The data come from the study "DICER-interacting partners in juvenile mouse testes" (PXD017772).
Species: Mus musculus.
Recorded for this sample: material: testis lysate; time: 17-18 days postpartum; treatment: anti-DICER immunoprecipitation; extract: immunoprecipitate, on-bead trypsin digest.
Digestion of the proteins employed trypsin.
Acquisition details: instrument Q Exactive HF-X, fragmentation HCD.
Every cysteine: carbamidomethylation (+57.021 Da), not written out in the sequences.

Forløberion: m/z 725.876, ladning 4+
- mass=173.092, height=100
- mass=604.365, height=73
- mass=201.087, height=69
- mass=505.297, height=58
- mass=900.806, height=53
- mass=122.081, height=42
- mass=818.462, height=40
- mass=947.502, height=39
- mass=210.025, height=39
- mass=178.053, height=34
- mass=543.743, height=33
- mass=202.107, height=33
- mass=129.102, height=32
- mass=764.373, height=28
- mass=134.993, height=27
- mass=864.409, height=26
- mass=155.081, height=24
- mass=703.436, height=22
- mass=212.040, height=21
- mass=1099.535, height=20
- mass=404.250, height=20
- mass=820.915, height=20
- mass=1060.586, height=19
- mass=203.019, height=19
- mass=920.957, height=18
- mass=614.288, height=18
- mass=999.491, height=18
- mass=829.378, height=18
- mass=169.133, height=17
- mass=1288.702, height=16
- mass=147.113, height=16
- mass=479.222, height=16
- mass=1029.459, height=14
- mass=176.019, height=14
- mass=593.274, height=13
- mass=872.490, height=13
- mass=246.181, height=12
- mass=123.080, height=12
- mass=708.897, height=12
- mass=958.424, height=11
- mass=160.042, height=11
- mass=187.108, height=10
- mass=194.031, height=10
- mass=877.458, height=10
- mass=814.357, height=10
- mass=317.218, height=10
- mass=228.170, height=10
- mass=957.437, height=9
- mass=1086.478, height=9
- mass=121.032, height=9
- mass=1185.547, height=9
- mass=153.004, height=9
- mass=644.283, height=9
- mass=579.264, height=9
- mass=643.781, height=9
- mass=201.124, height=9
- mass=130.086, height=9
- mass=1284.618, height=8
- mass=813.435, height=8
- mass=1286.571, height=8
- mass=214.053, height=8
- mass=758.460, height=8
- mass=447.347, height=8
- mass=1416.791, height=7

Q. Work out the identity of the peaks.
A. 147.113 = y1, 246.181 = y2, 317.218 = y3, 404.250 = y4, 505.297 = y5, 604.365 = y6, 703.436 = y7, 818.462 = y8, 947.502 = y9, 1060.586 = y10, 1288.702 = y12, 1416.791 = y13, 708.897 = y13 2+, 872.490 = y16 2+, 900.806 = y26 3+, 201.087 = b2, 958.424 = b10, 1029.459 = b11, 579.264 = b12 2+, 1286.571 = b13, 643.781 = b13 2+, 864.409 = b17 2+, 920.957 = b18 2+, 1099.535 = b21 2+, 129.102 = y1-H2O, 130.086 = y1-NH3, 228.170 = y2-H2O, 173.092 = a2, 201.124 = VT internal, 614.288 = PSRGTD internal, 644.283 = b13 2+ M+1

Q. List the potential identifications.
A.
#1 AEPSRGTDSGAQEVVKDILEDVVTSAVK [99%]

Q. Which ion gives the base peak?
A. The peak at m/z 173.092 is assigned to a2, which represents the first 2 residues (AE), charge 1+, minus CO.

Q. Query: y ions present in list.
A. y1, y2, y3, y4, y5, y6, y7, y8, y9, y10, y12, y13, y16 and y26.